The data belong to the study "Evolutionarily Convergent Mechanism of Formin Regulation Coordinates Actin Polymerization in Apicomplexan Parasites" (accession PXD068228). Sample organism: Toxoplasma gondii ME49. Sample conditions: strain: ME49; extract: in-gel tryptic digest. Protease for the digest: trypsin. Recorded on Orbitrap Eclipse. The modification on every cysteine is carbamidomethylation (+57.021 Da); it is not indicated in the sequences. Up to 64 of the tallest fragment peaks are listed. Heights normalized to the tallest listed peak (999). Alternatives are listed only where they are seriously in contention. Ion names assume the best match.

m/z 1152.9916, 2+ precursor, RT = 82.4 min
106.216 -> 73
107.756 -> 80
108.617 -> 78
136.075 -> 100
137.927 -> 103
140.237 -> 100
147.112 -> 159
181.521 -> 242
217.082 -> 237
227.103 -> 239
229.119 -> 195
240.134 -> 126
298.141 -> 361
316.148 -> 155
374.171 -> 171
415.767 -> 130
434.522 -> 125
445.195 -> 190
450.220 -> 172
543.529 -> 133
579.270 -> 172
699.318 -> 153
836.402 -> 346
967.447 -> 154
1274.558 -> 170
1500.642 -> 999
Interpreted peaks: y1 (147.11), b2 (217.08), internal PE (227.10), internal VE (229.12), b3-H2O (298.14), b3 (316.15), internal PEF (374.17), b4 (445.20), y4 (450.22), y5 (579.27), y8 (836.40), y9 (967.45), y11 (1274.56), y13 (1500.64)
Possible sequences:
1) DTVEMTGAPEFCMGSIESSEK, probability 99%
Error: +3.9 ppm
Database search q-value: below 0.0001
Precursor neutral mass: 2303.969 Da